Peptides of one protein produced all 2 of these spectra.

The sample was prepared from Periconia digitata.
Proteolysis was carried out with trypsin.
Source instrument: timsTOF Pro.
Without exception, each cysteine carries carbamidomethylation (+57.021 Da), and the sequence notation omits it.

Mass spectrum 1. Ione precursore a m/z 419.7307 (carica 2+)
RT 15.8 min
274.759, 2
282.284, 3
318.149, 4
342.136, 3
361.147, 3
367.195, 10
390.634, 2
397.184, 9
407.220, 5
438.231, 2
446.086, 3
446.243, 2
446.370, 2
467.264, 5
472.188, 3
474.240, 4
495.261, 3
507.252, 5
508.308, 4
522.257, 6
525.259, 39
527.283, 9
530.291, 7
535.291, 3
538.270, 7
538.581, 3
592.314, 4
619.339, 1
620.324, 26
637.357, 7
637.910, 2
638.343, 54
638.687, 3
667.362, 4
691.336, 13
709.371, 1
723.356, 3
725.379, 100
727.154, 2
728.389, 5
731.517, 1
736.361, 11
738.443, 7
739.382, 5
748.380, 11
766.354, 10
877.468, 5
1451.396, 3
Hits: {"ISISAYGK": "near certain, 99%"}
Fragment ions:
| m/z | ion |
|---|---|
| 367.195 | y3 |
| 438.231 | y4 |
| 525.259 | y5 |
| 638.343 | y6 |
| 725.379 | y7 |
| 507.252 | y5-H2O |
| 620.324 | y6-H2O |

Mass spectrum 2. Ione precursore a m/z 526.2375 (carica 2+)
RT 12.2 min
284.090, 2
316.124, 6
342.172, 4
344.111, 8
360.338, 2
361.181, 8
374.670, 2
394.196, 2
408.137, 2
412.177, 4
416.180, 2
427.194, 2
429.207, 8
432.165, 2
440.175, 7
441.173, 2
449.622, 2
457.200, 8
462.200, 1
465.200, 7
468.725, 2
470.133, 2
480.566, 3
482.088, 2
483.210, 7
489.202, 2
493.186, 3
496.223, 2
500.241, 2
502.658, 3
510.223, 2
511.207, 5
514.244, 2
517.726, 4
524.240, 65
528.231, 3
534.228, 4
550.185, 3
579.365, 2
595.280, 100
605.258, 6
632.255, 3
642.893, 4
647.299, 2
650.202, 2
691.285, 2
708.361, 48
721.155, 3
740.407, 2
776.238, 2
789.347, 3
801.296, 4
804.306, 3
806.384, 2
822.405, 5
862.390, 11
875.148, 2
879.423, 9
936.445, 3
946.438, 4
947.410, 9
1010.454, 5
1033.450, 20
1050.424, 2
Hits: {"DGGNLAYEGR": "near certain, 99%"}
Fragment ions:
| m/z | ion |
|---|---|
| 361.181 | y3 |
| 524.240 | y4 |
| 595.280 | y5 |
| 708.361 | y6 |
| 822.405 | y7 |
| 879.423 | y8 |
| 936.445 | y9 |
| 468.725 | y9++ |
| 344.111 | b4 |
| 457.200 | b5 |
| 528.231 | b6 |
| 862.390 | y8-NH3 |
| 440.175 | b5-NH3 |
| 510.223 | b6-H2O |
| 511.207 | b6-NH3 |
| 316.124 | a4 |
| 429.207 | a5 |
| 500.241 | a6 |
| 517.726 | prec-NH3++ |
| 342.172 | internal GGNL |

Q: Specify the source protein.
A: Phosphoketolase (PDIGIT_LOCUS8069, A0A9W4UGN9).

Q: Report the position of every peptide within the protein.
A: ISISAYGK (14-21), DGGNLAYEGR (472-481).

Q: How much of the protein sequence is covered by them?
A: They cover 18 of 813 residues (2%).